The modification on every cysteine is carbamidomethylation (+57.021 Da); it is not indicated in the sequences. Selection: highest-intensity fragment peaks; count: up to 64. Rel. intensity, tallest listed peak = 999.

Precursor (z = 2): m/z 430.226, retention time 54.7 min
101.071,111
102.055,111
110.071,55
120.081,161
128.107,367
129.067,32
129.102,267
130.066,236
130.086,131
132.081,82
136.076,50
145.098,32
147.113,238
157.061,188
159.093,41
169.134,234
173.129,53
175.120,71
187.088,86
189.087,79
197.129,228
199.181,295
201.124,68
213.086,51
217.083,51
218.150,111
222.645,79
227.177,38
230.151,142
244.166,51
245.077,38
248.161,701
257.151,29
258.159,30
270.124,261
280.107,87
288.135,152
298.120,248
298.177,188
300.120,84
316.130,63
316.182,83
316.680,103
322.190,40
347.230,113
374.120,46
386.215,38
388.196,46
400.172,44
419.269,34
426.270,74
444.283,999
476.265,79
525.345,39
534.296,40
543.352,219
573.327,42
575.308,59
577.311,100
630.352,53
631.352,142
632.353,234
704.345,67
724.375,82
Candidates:
* (+42.01)-IEDEIAK	0.40
Interpreted peaks:
| m/z | ion |
|---|---|
| 102.055 | Imm-E |
| 128.107 | a(1) |
| 129.102 | y(1)-H2O |
| 130.086 | y(1)-NH3 |
| 147.113 | y(1) |
| 201.124 | y(2)-NH3 |
| 218.150 | y(2) |
| 257.151 | a(2) |
| 400.172 | b(3) |
| 575.308 | y(5) |
| 704.345 | y(6) |

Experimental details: Organism: Bombyx mori. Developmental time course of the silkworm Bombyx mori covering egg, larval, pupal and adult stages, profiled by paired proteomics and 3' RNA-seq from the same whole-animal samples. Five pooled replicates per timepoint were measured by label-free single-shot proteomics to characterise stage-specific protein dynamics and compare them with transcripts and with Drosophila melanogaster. Sample details: material: whole animal; time: pupa, day 3 post-pupation; stage: pupa. enzyme=trypsin. Mass spectrometer: Orbitrap Exploris 480. Fragmentation method: HCD.